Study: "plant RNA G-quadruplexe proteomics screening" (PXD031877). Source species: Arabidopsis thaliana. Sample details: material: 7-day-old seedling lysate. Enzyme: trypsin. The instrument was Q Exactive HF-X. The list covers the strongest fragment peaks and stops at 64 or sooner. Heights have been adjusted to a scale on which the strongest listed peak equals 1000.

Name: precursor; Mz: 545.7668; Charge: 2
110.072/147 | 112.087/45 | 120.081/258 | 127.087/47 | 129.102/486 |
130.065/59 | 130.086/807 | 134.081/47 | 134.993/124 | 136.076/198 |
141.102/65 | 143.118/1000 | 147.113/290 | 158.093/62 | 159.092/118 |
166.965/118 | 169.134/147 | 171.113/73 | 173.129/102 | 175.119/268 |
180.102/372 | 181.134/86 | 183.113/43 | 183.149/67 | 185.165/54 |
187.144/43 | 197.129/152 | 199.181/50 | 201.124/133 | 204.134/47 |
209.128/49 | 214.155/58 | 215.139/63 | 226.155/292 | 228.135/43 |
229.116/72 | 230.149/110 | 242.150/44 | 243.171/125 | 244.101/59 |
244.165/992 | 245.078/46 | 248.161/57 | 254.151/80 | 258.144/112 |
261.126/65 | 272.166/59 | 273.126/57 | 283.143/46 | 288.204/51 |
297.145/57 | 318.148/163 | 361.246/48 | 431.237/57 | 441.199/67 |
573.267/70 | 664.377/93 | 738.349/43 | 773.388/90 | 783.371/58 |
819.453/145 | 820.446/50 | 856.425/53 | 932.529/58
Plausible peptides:
1. [Carbamidomethyl]-IM[Oxidation]LDWDPK (prob. 90%)
Mods: carbamidomethylation on the N-terminus and oxidation on M2
Chemical formula: C49H75N11O15S
Theoretical neutral mass: 1089.5165 Da
Cleavages seen: 5 of 7
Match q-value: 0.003
Residues the ladder does not order: D4-D6
Fragment annotation: y1+ +K at 147.113; y2+ +P at 244.165; y6+ at 773.388; b1+ +[Carbamidomethyl]-I at 171.113; b2+ +M[Oxidation] at 318.148; b3+ +L at 431.237; y1-H2O+ at 129.102; y1-NH3+ at 130.086; y2-H2O+ at 226.155; y7-CH4SO+ at 856.425; b2-CH4SO+ at 254.151; b6-CH4SO+ at 783.371; a1+ at 143.118; immonium W at 159.092